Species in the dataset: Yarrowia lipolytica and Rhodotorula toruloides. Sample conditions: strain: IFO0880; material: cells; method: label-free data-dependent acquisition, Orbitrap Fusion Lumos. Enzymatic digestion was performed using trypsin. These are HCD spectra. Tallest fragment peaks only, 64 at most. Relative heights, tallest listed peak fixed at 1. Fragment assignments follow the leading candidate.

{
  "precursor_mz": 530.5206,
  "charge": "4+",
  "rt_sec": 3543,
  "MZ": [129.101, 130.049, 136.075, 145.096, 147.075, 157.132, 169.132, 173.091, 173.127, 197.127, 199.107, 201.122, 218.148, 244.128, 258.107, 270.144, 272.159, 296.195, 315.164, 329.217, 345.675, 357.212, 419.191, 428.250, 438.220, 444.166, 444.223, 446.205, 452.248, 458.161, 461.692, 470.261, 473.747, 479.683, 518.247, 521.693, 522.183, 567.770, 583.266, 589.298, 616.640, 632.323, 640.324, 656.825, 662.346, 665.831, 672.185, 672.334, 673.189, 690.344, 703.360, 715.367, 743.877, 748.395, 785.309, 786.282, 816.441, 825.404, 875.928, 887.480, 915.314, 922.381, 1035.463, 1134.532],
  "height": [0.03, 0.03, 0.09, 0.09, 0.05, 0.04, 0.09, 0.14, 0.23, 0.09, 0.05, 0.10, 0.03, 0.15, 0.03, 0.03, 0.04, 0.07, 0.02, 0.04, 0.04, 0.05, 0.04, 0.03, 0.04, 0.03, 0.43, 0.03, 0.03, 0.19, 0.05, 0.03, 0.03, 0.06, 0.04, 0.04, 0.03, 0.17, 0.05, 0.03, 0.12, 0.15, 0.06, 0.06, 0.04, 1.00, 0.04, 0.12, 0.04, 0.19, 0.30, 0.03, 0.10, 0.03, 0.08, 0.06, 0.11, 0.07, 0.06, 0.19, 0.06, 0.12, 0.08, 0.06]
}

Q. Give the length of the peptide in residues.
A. Its length is 19 residues.

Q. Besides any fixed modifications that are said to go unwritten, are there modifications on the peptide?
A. Yes. Modification list: N-ethylmaleimide on C17.

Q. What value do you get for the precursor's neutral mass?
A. It is 2118.053 Da, since (m/z − 1.00728) × 4 gives that value.

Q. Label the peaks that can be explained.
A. 129.101 = y1-H2O, 136.075 = immonium Y, 169.132 = internal-VP-CO, 173.127 = a2, 197.127 = internal-VP, 199.107 = internal-PT, 201.122 = b2, 218.148 = y2, 270.144 = internal-APT, 272.159 = b3, 296.195 = internal-VPV, 419.191 = internal-PTYG, 444.223 = y11+++, 446.205 = y3, 452.248 = b5-H2O, 461.692 = y7++, 470.261 = b5, 567.770 = y9++, 583.266 = y4, 616.640 = y16+++, 640.324 = y17+++, 656.825 = y11-H2O++, 662.346 = a7, 665.831 = y11++, 672.334 = b7-H2O, 690.344 = b7, 715.367 = y12++, 743.877 = y13++, 825.404 = y14++, 875.928 = y15++, 922.381 = y7, 1035.463 = y8, 1134.532 = y9

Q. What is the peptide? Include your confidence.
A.
* SIAPTYGVPVVLHSDHC(nem)AK (99%)

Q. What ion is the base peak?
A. Peak m/z 665.831 -> y11++: the last 11 residues (PVVLHSDHCAK), charge 2+.